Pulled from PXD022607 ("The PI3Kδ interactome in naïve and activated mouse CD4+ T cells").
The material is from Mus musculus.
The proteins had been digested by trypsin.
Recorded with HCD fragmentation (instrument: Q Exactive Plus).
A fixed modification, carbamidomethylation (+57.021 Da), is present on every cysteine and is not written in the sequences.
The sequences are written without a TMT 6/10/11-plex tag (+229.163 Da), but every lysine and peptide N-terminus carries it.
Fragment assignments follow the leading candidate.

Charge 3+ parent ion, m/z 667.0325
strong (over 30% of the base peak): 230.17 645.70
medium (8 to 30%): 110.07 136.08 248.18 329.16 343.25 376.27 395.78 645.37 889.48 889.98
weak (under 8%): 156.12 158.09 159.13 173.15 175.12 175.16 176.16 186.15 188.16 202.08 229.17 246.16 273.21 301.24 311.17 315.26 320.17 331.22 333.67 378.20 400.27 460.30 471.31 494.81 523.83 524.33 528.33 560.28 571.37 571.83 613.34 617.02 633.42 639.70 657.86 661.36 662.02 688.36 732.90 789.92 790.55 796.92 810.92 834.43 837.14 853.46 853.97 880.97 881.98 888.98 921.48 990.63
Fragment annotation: {"376.27": "y(1) +K", "790.55": "y(3) +GK", "395.78": "y(3)(2+)", "460.30": "y(4)(2+) +E", "990.63": "y(5) +A", "343.25": "b(1) +L", "400.27": "b(2) +G", "471.31": "b(3) +A", "528.33": "b(4) +G", "688.36": "b(5) +C", "315.26": "a(1)", "645.70": "precursor-CH4SO(3+)", "661.36": "precursor-NH3(3+)", "230.17": "intact tag"}
Likeliest peptide: LGAGCSSM(ox)AEGKK, 90%
PTMs: oxidation on M8
Precursor mass error: -4.5 ppm
Share of listed intensity explained: 49%
Bond coverage: 9 of 12
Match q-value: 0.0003
From protein: Elongator complex protein 4 (Elp4, Q9ER73)
Position in protein: 406-418
Observed mass: 1998.076 Da
Order not shown by the fragments: S6-M8, G11-K12